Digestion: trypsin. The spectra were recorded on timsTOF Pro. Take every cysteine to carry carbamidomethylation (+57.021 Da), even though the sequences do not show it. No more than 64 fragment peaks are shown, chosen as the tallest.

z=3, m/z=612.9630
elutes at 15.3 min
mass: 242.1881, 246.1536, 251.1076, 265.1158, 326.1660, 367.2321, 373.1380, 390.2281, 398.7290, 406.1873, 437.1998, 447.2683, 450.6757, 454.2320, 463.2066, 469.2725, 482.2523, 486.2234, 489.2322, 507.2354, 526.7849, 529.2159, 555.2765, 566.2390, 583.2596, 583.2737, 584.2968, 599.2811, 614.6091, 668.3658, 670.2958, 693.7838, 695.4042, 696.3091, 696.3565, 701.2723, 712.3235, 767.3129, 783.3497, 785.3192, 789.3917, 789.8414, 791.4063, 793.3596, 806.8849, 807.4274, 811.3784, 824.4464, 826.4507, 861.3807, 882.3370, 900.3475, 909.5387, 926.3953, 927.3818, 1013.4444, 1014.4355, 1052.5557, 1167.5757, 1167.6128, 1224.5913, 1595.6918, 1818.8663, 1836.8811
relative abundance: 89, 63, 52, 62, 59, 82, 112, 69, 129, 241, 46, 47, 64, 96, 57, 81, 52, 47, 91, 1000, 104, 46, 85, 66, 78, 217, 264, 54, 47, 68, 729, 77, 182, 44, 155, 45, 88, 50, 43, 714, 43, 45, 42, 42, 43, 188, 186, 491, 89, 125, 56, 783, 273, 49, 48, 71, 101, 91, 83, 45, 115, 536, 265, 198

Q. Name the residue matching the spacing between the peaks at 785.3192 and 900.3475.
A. Subtraction gives 115.0283, which matches the residue mass of aspartate (D) (115.0269).

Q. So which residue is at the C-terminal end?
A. R = arginine.

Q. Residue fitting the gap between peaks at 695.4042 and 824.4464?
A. The match is glutamate (E): gap 129.0422, residue mass 129.0426.

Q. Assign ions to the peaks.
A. {"246.1536": "y2 +AR", "406.1873": "y3 +C", "507.2354": "y4 +T", "670.2958": "y5 +Y", "785.3192": "y6 +D", "900.3475": "y7 +D", "450.6757": "y7++", "1013.4444": "y8 +L", "1595.6918": "y13", "242.1881": "b2 +LK", "695.4042": "b6", "824.4464": "b7 +E", "469.2725": "b8++ +L", "1052.5557": "b9 +D", "526.7849": "b9++", "1167.5757": "b10 +D", "584.2968": "b10++", "489.2322": "y4-H2O", "767.3129": "y6-H2O", "882.3370": "y7-H2O", "789.8414": "y13-NH3++", "807.4274": "b7-NH3", "1836.8811": "parent", "265.1158": "internal YT", "583.2737": "internal PIDQE", "696.3565": "internal PIDQEL"}

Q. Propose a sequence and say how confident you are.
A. LKPIDQELDDYTCAR
Conf.: 0.99

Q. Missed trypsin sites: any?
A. Zero missed sites.